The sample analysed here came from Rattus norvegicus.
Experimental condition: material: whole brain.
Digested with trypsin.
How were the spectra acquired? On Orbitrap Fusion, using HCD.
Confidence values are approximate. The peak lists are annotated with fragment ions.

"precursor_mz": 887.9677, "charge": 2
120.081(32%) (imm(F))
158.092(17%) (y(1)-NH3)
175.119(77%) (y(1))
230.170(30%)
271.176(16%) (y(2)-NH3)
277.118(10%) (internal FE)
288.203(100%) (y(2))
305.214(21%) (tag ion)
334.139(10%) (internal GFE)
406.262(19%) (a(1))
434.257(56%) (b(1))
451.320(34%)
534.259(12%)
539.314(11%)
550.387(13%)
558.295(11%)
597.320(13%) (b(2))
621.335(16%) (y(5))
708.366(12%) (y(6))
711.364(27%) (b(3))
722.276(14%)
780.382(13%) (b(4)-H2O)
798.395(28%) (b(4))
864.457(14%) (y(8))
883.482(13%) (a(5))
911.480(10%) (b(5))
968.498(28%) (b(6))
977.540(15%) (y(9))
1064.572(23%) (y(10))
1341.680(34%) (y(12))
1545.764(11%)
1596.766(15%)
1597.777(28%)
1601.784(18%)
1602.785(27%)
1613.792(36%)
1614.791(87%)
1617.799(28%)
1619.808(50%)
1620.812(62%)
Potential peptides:
#1 [TMTpro]-EYNSIGVSGFEIR | 0.99
Elemental formula: C73[13C]7H124N18[15N]2O25
Monoisotopic mass: 1773.9222 Da
Mass error: -0.8 ppm
Backbone bonds with an ion: 10 of 12
Organism: Rattus norvegicus
Residues the ladder does not order: G9-E11